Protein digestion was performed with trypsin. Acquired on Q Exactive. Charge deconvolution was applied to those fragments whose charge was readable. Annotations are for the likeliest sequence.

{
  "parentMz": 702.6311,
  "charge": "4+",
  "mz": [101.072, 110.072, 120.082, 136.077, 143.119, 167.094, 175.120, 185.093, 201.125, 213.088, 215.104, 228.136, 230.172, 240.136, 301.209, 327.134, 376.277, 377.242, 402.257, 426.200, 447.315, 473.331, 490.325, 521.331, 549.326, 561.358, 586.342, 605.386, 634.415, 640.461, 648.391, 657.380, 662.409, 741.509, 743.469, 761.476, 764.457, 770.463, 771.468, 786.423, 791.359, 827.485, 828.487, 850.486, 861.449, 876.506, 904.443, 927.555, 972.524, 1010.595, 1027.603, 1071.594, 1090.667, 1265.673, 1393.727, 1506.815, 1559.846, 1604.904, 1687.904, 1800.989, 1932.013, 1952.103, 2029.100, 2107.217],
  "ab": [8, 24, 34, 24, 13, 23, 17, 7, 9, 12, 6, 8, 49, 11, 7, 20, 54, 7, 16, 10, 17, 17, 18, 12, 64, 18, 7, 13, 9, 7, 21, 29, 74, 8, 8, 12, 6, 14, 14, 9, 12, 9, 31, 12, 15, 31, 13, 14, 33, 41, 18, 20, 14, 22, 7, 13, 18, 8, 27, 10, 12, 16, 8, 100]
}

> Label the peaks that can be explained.
b4 662.409, b3 549.326, tag ion 230.172, imm F 120.082, y9 972.524, b6 876.506, imm H 110.072, y11 1265.673, y10 1071.594, y1 175.120, b2 402.257, y13 1506.815, y17 1932.013, a3 521.331, b5 761.476, internal PDNV 426.200, y7 786.423, a4 634.415, imm Q 101.072, b5-H2O 743.469, y12 1393.727, b1 301.209

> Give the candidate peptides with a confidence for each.
1. [+229.1629]-ATFIVDPDNVIQH[+57.0215]VSVNNLNVGR (confidence 90%)

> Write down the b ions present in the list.
b1, b2, b3, b4, b5 and b6.

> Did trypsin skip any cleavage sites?
Zero.